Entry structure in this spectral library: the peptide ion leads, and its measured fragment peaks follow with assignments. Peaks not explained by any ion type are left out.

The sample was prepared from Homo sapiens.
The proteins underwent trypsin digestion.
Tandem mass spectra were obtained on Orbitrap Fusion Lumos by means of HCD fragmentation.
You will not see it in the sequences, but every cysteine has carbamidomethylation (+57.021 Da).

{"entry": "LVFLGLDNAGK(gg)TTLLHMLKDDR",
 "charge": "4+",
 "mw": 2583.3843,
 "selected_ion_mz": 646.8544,
 "mz_array": [175.119, 185.164, 213.159, 290.146, 360.232, 704.705, 777.406, 791.415, 821.439, 856.959, 913.983, 914.465, 971.498, 1027.535, 1048.037, 1056.545],
 "intensity_array": [12.69, 100.00, 45.51, 37.30, 28.45, 27.52, 20.33, 22.22, 40.73, 38.50, 24.93, 56.53, 51.78, 17.88, 15.88, 68.66],
 "ion": ["y1+", "a2+", "b2+", "y2+", "b3+", "y18+++", "y6+", "y20+++", "y13++", "y14++", "y15++", "y7+", "y16++", "y8+", "y18-NH3++", "y18++"]}
Confidence: 0.99